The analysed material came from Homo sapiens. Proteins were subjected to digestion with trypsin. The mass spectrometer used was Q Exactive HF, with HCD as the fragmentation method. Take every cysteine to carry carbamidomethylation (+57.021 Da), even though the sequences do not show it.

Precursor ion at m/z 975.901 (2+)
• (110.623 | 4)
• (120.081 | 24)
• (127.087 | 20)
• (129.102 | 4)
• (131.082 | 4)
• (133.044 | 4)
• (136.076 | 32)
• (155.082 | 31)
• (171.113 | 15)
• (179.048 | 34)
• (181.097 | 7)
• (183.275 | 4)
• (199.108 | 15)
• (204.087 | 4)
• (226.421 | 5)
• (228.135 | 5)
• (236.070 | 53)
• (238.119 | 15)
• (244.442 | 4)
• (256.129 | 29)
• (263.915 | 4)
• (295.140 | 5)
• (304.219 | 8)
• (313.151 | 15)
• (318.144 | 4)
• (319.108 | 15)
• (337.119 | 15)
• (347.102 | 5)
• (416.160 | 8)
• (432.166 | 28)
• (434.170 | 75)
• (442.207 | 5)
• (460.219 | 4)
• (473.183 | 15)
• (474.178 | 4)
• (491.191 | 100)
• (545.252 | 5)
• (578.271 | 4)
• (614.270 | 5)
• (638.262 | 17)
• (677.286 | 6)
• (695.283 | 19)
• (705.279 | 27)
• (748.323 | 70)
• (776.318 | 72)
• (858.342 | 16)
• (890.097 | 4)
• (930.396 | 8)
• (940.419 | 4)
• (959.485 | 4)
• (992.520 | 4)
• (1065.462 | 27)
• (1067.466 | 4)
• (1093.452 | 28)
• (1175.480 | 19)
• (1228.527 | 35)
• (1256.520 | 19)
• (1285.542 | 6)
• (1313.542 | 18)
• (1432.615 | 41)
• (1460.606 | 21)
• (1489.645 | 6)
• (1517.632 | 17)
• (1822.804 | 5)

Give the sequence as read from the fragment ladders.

The precursor at m/z 975.901, charge 2+, has a neutral mass of 1949.787 Da.

Reading from the C-terminal end, the y series starts at water plus a proton (19.018):
y1 179.048: +160.030 = C(+57.02)
y2 236.070: +57.022 = G
y3 337.119: +101.049 = T
y4 434.170: +97.051 = P
y5 491.191: +57.021 = G
y6 638.262: +147.071 = F
y7 695.283: +57.021 = G
y8 858.342: +163.059 = Y
y? 1175.480: +317.138 = a gap (could be M + W, in either order)
Subtracting the last y ion from MH+: 775.31 = a stretch of undetermined residues

Reading the b ions from the N-terminus, with a proton (1.007) as the start:
b? 432.166: +431.159 = a stretch of undetermined residues
b? 545.252: +113.086 = L/I
b? 705.279: +160.027 = C(+57.02)
b? 776.318: +71.039 = A
b? 930.396: +154.078 = a gap (could be G + P, in either order)
b? 1093.452: +163.056 = Y
b? 1256.520: +163.068 = Y
b? 1313.542: +57.022 = G
b? 1460.606: +147.064 = F
b? 1517.632: +57.026 = G

Putting the steps together: (431.159 Da)LCA(154.078 Da)YYGFGPTGC. This is not a full sequence. Any L could be I.

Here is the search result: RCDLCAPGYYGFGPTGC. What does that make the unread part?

The gap of 431.159 is RC[+57.0215]D, calculated 431.159.
The gap of 154.078 is PG, calculated 154.074.
The peptide's calculated mass is 1949.786 Da.

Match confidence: near certain, 99%
Ion assignments: 179.048 = y1 +C; 236.070 = y2 +G; 337.119 = y3 +T; 434.170 = y4 +P; 491.191 = y5 +G; 638.262 = y6 +F; 695.283 = y7 +G; 858.342 = y8 +Y; 1175.480 = y11 +PGY; 432.166 = b3 +RCD; 545.252 = b4 +L; 705.279 = b5 +C; 776.318 = b6 +A; 930.396 = b8 +PG; 1093.452 = b9 +Y; 1256.520 = b10 +Y; 1313.542 = b11 +G; 1460.606 = b12 +F; 1517.632 = b13 +G; 319.108 = y3-H2O; 416.160 = y4-H2O; 473.183 = y5-H2O; 677.286 = a5; 748.323 = a6; 1065.462 = a9; 1228.527 = a10; 1285.542 = a11; 1432.615 = a12; 1489.645 = a13; 127.087 = int(PG-CO); 155.082 = int(PG); 171.113 = int(PT-CO); 181.097 = int(PT-H2O); 199.108 = int(PT); 238.119 = int(GPT-H2O); 256.129 = int(GPT); 313.151 = int(GPTG); 318.144 = int(PGY); 120.081 = immonium F; 133.044 = immonium C(cam); 136.076 = immonium Y